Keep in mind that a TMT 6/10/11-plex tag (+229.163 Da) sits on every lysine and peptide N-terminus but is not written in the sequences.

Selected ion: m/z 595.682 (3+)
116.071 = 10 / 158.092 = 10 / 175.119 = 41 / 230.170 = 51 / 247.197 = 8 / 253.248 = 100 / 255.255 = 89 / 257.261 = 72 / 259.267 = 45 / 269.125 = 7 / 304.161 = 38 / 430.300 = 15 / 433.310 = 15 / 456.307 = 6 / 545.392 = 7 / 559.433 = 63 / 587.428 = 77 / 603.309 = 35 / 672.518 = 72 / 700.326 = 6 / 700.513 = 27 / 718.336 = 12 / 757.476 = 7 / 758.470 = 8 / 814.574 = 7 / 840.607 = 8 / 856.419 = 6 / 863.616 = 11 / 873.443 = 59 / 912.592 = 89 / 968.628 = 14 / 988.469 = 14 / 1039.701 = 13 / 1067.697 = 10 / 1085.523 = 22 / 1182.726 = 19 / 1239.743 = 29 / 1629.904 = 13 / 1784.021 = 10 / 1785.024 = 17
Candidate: KIPNGVN[+0.9840]GIEER (high); or KIPN[+0.9840]GVNGIEER (very low)
The peaks do not settle the modification site.
Elemental formula: C72[13C]8H135N19[15N]2O24 | Share of listed intensity explained: 51% | Protein: dihydropyrimidinase (KIW84_020585, A0A9D4Y6S0) | Taxon: Pisum sativum | Neutral mass: 1784.024 Da
Peak identities, assuming the first: 158.092 is y1-NH3, 175.119 is y1, 230.170 is tag ion, 269.125 is internal PNG, 304.161 is y2, 456.307 is b4++, 559.433 is a1, 587.428 is b1, 603.309 is y5, 672.518 is a2, 700.326 is y6-H2O, 700.513 is b2, 718.336 is y6, 856.419 is y8-H2O, 968.628 is b5, 988.469 is y9, 1039.701 is a6, 1067.697 is b6, 1085.523 is y10, 1182.726 is b7, 1239.743 is b8, 1785.024 is precursor

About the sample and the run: The sample comes from Lathyrus oleraceus subsp. oleraceus. Sample conditions: material: seed protein isolate. The proteins had been digested by trypsin. Instrument | Q Exactive.